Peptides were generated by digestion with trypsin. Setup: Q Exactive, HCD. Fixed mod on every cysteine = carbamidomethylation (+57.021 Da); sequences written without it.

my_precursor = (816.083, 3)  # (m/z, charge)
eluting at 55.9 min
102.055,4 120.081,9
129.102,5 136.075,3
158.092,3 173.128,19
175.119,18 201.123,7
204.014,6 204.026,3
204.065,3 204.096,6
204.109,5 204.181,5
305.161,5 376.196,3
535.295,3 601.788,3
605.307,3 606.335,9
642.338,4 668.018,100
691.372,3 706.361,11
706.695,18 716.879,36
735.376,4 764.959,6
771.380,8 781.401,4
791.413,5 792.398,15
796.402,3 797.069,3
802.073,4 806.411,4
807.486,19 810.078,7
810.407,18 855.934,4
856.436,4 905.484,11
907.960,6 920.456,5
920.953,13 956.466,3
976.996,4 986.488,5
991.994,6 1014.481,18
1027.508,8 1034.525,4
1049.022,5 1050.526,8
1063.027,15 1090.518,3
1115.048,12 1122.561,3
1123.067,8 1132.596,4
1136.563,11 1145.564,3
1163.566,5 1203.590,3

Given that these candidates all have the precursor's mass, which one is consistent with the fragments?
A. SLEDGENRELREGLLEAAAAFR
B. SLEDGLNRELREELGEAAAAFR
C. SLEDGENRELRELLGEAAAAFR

Option B.

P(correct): 0.99
Annotation: Imm-E at 102.055; Imm-F at 120.081; y1-NH3 at 158.092; a2 at 173.128; y1 at 175.119; b2 at 201.123; y2-NH3 at 305.161; y3-NH3 at 376.196; y5 at 535.295; y6 at 606.335; b11++ at 642.338; y19+++ at 706.361; y19+++ isotope at 706.695; y13++ at 716.879; y7 at 735.376; b13++ at 771.380; y14++ at 781.401; y8 at 792.398; parent-H2O+++ at 810.078; parent-NH3+++ at 810.407; b15++ at 856.436; y9 at 905.484; y16-NH3++ at 907.960; b16++ at 920.953; b17++ at 956.466; a9 at 986.488; b18++ at 991.994; b9 at 1014.481; b19++ at 1027.508; y10 at 1034.525; y19-NH3++ at 1050.526; b20++ at 1063.027; y20-NH3++ at 1115.048; b21++ at 1136.563; y11-H2O at 1145.564; y11 at 1163.566